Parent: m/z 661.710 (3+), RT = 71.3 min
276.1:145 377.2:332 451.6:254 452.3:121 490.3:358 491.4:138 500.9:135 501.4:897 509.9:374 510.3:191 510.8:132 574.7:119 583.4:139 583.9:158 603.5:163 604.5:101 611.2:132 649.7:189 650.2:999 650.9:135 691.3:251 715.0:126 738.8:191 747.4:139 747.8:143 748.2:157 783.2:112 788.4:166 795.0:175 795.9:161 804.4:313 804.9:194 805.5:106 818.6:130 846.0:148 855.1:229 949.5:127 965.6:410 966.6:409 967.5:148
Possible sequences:
1. K[+304.2071]GTDVNVFNTILTTR, 0.75
2. [+304.2071]-KGTDVNVFNTILTTR, 0.15
Taxon: Homo sapiens
Fragment matches (best match): 276.1 is y2 | 377.2 is y3 | 490.3 is y4 or b2 | 500.9 is b7-H2O²⁺ | 509.9 is b7²⁺ | 583.4 is b8²⁺ | 603.5 is y5 | 747.4 is y13²⁺ or b11²⁺ | 795.0 is b12-H2O²⁺ | 804.4 is b12²⁺ | 818.6 is y7 | 965.6 is y8

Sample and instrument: Sample origin: Homo sapiens. The sample: material: cultured cells; mixed conditions: mesothelioma patient-derived cell lines 7T, 8T, 13T and healthy primary control cells. Proteins were proteolysed with trypsin. Mass spectrometer Orbitrap Fusion Lumos, fragmentation CID. Fragment tolerance: 0.5 m/z.